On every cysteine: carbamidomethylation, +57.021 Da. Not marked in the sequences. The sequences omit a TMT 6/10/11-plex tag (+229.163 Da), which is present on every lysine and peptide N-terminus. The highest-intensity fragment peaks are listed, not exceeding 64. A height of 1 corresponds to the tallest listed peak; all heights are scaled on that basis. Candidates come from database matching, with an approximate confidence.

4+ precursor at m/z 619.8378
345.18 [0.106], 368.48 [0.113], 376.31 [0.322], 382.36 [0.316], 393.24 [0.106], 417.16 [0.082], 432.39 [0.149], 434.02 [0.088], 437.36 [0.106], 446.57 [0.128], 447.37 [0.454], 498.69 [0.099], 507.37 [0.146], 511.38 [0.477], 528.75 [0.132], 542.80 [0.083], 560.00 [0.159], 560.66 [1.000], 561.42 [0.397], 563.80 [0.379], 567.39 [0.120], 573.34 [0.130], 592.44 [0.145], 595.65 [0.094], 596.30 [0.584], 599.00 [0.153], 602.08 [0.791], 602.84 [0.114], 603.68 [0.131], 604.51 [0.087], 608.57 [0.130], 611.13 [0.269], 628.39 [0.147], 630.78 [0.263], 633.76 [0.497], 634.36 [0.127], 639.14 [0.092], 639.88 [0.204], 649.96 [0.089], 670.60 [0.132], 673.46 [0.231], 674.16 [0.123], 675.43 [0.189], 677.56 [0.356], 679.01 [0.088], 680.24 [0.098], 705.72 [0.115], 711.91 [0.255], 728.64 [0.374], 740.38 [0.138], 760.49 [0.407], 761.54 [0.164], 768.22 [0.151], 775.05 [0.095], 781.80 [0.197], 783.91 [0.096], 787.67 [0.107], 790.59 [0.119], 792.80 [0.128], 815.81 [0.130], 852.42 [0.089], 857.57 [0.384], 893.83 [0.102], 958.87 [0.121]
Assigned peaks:
* 376.31 = y1 +K
* 447.37 = y2 +A
* 673.46 = y4 +IL
* 760.49 = y5 +S
* 563.80 = y8++ +QTH
* 679.01 = y10++ +MV
* 728.64 = y11++ +V
* 857.57 = y13++ +EE
* 345.18 = b1 +D
* 382.36 = b5++
* 511.38 = b7++ +EE
* 790.59 = b12++
* 602.08 = b14+++ +HS
* 677.56 = b16+++ +IL
* 761.54 = y5 13C
Putative peptide: DSPPHEEVMVQTHSILAK
Assignment confidence: very strong
Not ruled out: none
Calculated monoisotopic mass: 2475.3197 Da
Mass error: +0.9 ppm
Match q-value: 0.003
Protein: Cytosolic carboxypeptidase 1 (Agtpbp1, Q641K1)
Protein's organism: Mus musculus

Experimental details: Organisms in this study: Homo sapiens and Mus musculus. Sample details: material: sorted blood reticulocytes; method: TMT multiplexed, SPS-MS3 with FAIMS; fraction: BPRP fraction 03. The proteins underwent trypsin digestion. Fragmentation: CID. MS2 resolution: low (0.5 m/z tolerance).